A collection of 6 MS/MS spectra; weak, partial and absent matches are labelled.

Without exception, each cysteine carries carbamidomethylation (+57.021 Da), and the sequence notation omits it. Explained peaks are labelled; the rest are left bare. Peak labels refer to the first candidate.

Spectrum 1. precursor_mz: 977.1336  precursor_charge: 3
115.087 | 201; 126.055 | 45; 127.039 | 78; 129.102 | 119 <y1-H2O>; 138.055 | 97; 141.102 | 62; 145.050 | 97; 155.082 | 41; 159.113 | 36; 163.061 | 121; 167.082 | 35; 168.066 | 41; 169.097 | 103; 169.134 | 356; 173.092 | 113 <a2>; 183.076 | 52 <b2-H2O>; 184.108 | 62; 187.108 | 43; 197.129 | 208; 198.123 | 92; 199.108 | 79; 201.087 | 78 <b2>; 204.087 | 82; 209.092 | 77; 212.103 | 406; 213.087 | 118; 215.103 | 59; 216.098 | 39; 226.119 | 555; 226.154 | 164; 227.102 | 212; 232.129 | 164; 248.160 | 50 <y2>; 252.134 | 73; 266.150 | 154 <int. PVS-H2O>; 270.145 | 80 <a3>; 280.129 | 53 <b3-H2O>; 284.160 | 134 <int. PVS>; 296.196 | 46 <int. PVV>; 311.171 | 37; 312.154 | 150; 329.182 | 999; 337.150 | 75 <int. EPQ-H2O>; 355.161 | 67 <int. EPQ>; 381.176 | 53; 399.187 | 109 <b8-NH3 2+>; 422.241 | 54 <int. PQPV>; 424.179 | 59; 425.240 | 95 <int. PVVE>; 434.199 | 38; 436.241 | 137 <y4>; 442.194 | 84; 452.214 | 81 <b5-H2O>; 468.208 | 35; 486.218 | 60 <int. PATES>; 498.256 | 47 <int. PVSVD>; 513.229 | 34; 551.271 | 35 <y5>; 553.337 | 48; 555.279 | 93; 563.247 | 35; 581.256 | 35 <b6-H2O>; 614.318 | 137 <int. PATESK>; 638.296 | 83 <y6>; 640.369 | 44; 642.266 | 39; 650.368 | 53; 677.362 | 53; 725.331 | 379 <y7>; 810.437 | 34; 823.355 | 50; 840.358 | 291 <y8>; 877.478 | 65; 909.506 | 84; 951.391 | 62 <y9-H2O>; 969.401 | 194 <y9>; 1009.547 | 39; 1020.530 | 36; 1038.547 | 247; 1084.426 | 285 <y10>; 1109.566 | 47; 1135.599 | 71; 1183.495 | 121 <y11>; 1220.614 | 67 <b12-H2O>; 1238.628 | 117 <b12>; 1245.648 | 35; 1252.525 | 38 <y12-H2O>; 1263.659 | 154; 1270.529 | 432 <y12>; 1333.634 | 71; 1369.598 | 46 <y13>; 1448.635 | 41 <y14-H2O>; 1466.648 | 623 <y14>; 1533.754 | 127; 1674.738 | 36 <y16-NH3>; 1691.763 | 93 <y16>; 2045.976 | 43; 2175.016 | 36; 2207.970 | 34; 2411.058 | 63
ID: EAPATESKPVVEPQPVSVDEN[+0.9840]SSDSTTK - 95%
Precursor error: +2.2 ppm; Order not fixed by the main ion series: E1-A2, P3-E12, P13-Q14, S25-T26, T27-K28

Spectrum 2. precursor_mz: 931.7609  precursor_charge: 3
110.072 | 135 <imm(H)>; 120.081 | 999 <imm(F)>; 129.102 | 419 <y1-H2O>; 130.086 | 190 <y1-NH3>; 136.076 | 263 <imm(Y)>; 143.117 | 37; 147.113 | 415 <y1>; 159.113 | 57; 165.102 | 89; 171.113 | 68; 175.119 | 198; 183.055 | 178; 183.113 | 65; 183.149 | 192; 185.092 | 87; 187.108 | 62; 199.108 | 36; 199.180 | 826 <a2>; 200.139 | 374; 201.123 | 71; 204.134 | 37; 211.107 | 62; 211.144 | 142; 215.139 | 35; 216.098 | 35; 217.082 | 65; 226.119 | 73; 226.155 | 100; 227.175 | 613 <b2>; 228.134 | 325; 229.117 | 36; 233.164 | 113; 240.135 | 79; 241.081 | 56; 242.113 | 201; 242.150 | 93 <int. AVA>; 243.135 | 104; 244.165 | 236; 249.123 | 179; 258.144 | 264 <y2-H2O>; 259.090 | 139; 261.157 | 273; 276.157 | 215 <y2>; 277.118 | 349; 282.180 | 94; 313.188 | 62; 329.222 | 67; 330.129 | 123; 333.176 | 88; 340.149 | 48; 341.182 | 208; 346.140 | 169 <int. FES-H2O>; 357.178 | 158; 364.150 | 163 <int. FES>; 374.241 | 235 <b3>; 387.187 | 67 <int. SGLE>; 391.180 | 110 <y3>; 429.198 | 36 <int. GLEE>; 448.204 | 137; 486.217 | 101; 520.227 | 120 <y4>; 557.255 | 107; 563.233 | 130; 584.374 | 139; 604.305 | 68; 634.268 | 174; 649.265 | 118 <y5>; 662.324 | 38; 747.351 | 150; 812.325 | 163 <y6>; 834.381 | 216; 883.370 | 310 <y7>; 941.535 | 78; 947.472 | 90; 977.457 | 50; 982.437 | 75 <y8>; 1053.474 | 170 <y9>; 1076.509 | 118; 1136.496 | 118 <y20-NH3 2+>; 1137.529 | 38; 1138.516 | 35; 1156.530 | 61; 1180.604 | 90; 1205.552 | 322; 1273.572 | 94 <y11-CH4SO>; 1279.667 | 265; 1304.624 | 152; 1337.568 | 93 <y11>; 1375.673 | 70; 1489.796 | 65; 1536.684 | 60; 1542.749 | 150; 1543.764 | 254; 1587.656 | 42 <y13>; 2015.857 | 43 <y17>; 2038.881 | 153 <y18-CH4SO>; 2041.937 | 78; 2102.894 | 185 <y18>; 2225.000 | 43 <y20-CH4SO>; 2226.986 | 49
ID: LLFESVSGLEESYHM[+15.9949]AVAYEEDEK selected as M+2 - 98%
Order not fixed by the main ion series: E4-V6, G8-E11, S12-Y13, H14-M15

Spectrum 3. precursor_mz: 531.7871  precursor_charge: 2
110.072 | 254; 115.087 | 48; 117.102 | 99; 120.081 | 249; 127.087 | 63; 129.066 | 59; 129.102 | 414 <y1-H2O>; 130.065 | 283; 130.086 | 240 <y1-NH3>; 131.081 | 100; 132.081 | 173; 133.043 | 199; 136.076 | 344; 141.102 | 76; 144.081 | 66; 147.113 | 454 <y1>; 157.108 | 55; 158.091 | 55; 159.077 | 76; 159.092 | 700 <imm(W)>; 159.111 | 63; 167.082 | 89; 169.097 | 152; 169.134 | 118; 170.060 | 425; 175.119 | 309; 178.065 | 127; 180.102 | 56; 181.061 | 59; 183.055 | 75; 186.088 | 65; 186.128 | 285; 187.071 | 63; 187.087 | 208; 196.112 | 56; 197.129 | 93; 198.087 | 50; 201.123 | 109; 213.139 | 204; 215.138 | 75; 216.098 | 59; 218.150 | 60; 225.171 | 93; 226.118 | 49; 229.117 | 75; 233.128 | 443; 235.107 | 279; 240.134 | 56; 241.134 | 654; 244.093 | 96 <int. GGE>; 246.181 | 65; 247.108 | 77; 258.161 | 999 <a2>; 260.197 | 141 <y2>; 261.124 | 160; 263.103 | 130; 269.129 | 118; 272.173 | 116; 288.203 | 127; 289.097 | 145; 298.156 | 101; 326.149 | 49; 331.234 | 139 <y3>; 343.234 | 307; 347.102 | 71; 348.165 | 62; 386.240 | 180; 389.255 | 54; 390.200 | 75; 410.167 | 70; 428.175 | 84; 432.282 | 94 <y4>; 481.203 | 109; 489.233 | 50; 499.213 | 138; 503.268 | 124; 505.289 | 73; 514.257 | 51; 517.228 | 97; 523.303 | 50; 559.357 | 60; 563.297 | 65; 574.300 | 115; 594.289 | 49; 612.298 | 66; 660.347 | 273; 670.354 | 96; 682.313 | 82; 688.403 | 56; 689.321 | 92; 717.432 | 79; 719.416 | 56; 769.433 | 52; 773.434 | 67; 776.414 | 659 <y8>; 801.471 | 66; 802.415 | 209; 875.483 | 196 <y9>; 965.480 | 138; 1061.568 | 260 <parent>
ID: WVGGETTALK selected as M+1 - 99%
Order not fixed by the main ion series: G3-T6

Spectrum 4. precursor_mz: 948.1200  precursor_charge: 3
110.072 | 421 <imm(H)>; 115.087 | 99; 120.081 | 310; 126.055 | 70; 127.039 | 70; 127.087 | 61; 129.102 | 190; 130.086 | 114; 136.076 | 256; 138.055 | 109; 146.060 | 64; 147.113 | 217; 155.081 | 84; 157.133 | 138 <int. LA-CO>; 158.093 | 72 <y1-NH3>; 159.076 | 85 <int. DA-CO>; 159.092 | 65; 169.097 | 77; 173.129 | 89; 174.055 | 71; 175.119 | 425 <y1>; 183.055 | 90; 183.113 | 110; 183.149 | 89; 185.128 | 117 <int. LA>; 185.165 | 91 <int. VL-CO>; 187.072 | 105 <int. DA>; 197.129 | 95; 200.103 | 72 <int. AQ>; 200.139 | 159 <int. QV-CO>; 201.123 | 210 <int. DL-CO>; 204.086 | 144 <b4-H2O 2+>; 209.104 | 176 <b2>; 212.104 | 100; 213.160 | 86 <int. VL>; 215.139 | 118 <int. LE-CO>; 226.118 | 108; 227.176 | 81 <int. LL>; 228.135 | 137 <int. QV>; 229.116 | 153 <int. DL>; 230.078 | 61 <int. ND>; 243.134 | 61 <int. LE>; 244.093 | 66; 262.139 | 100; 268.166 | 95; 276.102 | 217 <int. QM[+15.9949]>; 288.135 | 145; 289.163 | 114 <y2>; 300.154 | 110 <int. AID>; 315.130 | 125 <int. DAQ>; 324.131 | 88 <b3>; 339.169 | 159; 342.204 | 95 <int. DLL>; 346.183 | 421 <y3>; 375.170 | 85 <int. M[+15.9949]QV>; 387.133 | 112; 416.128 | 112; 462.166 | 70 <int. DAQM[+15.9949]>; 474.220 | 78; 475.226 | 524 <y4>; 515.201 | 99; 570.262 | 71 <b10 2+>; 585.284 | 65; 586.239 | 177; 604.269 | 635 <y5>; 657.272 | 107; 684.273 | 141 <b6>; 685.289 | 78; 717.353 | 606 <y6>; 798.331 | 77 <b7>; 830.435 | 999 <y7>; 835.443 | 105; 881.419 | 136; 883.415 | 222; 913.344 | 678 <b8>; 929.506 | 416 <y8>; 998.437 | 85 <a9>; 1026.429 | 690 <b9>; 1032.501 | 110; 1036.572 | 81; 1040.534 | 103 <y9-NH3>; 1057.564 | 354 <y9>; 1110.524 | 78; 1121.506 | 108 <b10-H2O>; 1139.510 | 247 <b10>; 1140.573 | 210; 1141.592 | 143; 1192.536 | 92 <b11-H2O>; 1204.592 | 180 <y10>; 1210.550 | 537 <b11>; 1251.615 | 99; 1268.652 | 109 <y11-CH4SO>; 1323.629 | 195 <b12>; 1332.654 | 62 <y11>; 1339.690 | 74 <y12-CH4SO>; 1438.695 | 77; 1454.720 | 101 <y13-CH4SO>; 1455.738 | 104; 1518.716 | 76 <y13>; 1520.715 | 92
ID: AHDTMQNDLLAIDAQM[+15.9949]QVLLEEGNR selected as M+1 - 99%
Order not fixed by the main ion series: A1-H2, T4-Q6, D13-A14

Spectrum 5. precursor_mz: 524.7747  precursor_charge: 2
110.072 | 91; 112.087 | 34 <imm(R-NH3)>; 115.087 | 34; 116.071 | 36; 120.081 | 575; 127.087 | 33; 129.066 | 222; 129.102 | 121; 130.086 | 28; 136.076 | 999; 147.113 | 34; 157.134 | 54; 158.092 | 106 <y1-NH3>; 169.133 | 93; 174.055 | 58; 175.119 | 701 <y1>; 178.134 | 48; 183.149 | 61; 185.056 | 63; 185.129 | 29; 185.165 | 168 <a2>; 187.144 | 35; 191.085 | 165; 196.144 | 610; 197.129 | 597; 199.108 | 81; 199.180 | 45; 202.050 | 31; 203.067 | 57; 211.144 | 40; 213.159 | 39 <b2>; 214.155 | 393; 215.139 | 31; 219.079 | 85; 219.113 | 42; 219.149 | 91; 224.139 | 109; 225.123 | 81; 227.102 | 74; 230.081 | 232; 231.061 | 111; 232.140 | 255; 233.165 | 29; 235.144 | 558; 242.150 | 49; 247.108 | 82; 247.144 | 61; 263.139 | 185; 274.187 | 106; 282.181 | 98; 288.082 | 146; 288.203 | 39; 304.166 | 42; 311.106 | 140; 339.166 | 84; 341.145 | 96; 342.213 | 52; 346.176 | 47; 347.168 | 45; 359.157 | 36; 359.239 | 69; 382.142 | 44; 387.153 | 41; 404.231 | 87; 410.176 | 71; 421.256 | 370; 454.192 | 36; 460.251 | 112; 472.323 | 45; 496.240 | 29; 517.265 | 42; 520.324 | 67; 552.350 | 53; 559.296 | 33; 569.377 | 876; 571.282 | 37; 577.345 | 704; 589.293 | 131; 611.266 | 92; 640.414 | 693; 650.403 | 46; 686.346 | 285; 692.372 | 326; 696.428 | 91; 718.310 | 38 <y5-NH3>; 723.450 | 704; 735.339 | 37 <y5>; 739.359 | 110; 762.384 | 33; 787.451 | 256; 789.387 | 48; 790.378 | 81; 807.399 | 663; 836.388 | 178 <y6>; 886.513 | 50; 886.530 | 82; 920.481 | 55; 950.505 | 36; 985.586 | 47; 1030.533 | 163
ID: VLTW[+31.9898]LNDR - 40%; QLEM[+15.9949]ATALR - 15%
The evidence is split between these peptides.

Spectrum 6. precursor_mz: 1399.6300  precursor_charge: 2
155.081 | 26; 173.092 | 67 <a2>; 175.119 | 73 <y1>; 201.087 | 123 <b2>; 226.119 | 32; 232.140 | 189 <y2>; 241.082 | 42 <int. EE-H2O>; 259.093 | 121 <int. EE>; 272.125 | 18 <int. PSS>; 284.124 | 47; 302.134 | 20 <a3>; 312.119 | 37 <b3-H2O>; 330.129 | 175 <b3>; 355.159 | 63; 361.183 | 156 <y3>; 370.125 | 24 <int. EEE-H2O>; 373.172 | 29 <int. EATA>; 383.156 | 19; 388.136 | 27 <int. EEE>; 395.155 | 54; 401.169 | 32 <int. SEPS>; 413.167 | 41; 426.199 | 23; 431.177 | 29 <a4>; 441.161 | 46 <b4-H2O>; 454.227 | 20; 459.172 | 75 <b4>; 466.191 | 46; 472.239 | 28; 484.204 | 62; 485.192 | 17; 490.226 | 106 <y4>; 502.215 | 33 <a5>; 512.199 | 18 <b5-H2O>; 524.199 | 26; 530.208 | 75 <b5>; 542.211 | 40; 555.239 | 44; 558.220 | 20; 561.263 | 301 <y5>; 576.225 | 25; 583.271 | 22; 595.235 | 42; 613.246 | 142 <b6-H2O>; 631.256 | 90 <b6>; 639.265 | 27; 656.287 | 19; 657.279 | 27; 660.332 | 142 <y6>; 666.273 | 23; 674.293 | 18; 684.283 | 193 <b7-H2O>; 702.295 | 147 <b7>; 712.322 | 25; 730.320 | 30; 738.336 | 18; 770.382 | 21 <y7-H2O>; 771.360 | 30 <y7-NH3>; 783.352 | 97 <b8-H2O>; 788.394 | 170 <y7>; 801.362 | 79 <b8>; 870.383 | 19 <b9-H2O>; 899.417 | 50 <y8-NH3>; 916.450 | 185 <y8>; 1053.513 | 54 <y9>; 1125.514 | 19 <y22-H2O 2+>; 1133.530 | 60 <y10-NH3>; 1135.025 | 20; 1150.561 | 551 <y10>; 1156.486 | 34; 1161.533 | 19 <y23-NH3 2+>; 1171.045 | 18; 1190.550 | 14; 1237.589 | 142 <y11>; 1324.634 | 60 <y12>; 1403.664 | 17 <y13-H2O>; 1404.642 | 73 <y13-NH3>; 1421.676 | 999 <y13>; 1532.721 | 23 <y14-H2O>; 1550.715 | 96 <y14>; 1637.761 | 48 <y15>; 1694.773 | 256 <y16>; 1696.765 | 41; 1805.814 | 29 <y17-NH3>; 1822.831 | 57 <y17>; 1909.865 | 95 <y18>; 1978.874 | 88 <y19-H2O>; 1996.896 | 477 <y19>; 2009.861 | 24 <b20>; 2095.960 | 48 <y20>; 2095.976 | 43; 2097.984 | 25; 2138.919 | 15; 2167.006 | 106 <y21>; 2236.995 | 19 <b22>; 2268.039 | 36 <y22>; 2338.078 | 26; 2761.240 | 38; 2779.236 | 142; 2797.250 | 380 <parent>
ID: AEEEATAVSSQGSEPSSPHQQVAEEGR selected as M+1 - 99%
Order not fixed by the main ion series: A1-E2

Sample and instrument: The study covers Spodoptera frugiperda and Trichoplusia ni. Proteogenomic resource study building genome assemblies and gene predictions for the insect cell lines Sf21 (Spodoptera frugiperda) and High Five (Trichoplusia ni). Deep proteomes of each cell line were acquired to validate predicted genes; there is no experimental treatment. Enzyme: trypsin. Fragments with a clear isotope pattern were recalculated as singly charged ions.